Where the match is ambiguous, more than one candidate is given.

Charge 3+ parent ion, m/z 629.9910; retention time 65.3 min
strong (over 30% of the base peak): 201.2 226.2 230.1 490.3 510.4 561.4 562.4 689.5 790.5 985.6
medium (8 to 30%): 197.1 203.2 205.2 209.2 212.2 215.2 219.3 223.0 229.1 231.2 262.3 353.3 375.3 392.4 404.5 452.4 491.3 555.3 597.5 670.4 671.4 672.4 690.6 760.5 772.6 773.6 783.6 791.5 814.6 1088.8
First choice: (+304.21)-SYDLSDITQADLSR (secure, 99%)
Mods: an iTRAQ 8-plex tag on the N-terminus | Chemical formula: C73[13C]7H130N21[15N]O30 | Monoisotopic mass: 1886.9528 Da | Matched intensity: 53% | Bonds covered: 11 of 13 | Order not shown by the fragments: S5-D6, S13-R14
Marked peaks: 561.4 (y5), 790.5 (y7), 490.3 (y4), 689.5 (y6), 562.4 (y5 isotope), 985.6 (b6), 670.4 (b3), 262.3 (y2), 375.3 (y3), 491.3 (y4 isotope), 791.5 (y7 isotope), 783.6 (b4), 555.3 (b2), 452.4 (y8²⁺), 392.4 (b1), 690.6 (y6 isotope)

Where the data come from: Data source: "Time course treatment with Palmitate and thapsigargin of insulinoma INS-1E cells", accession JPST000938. Material from Rattus rattus was analysed. Conditions of this sample: material: INS-1E insulinoma cells; strain: INS-1E. The protease here was trypsin. For these measurements the instrument was LTQ Orbitrap Velos and fragmentation was done by CID. Fragment m/z values are accurate only to about 0.5.